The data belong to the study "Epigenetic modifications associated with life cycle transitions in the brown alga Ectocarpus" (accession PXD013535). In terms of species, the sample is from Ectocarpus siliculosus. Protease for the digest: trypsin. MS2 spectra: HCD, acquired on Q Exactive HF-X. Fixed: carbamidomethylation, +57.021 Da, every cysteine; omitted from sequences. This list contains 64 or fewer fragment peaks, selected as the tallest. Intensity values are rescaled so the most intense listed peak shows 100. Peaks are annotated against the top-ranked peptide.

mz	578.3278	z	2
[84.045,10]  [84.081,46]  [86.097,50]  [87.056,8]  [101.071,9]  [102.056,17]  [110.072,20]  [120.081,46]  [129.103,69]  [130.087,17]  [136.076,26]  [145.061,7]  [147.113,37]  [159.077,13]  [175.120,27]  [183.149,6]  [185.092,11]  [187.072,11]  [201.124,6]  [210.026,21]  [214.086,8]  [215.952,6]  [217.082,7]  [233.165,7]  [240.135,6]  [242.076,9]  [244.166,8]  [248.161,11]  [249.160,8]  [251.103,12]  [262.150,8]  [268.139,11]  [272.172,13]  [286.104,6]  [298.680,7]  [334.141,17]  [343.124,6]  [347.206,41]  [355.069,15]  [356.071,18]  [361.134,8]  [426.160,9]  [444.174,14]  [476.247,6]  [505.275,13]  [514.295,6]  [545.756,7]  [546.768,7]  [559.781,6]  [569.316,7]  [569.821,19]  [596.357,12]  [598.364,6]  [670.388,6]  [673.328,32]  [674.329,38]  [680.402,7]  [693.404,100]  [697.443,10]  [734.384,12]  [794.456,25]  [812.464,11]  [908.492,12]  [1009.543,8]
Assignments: 147.11 -> y1 | 248.16 -> y2 | 476.25 -> y4 | 268.14 -> b2 | 680.40 -> b6 | 794.46 -> b7 | 908.49 -> b8 | 1009.54 -> b9 | 505.28 -> b9++ | 129.10 -> y1-H2O | 130.09 -> y1-NH3 | 514.30 -> y9-NH3++ | 84.05 -> a1 | 569.82 -> precursor-NH3++ | 84.08 -> immonium K-NH3 | 86.10 -> immonium L/I | 87.06 -> immonium N | 101.07 -> immonium Q
Suggested sequence: [Gln->pyro-Glu]-QRIVTVNNTK
Match confidence: 0.99
From protein: ATP synthase gamma chain, chloroplastic (ATP, D8LBF0); Protein's organism: Ectocarpus siliculosus; Order not shown by the fragments: Q1-R2, I3-V6